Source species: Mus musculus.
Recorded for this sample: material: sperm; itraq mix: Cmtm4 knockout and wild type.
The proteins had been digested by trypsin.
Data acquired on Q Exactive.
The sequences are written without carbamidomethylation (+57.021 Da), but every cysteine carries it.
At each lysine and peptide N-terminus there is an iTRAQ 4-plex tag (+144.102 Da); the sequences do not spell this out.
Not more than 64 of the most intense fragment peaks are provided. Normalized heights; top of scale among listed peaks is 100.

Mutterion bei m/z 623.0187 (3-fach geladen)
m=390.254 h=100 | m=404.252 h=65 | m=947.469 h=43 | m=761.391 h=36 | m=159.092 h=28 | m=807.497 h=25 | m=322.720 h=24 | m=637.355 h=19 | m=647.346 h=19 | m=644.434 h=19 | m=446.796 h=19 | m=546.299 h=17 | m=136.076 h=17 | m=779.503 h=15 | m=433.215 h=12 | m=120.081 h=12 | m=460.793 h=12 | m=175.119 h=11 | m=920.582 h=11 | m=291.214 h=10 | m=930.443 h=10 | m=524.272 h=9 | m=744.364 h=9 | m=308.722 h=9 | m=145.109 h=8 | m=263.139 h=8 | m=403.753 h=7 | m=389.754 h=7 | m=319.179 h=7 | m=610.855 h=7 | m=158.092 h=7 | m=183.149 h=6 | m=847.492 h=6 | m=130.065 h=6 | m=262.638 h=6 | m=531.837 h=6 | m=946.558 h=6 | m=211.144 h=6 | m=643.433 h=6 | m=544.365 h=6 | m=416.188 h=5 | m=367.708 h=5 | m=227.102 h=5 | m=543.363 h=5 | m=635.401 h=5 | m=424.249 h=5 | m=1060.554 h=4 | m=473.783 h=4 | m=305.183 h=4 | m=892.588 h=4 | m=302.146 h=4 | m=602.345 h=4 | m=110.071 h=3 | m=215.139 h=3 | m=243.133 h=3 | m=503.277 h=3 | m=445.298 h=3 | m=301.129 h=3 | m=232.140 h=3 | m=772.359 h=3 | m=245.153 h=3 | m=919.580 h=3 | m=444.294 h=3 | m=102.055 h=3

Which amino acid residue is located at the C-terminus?
Arginine (R).

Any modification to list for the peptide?
No, none.

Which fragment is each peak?
mz,ion
175.119,y1 +R
232.140,y2 +G
433.215,y4 +NS
546.299,y5 +L
647.346,y6 +T
761.391,y7 +N
947.469,y8 +W
1060.554,y9 +I
644.434,b3 +LKN
322.720,b3 2+
807.497,b4 +Y
404.252,b4 2+
920.582,b5 +I
460.793,b5 2+
610.855,b7 2+ +WN
158.092,y1-NH3
302.146,y3-NH3
416.188,y4-NH3
744.364,y7-NH3
930.443,y8-NH3
602.345,b7-NH3 2+
779.503,a4
892.588,a5
215.139,internal TL
301.129,internal WN
136.076,Imm-Y
159.092,Imm-W
145.109,tag ion

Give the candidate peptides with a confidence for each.
LKNYIWNTLNSGR
Assignment confidence: secure, 99%

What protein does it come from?
Citrate synthase (Csl, Q80X68), residues 328 to 340.

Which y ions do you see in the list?
y1, y2, y4, y5, y6, y7, y8 and y9.

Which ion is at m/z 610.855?
The ion at m/z 610.855 is b7 2+, corresponding to the first 7 residues (LKNYIWN), charge 2+.

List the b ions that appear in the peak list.
b3, b4, b5 and b7.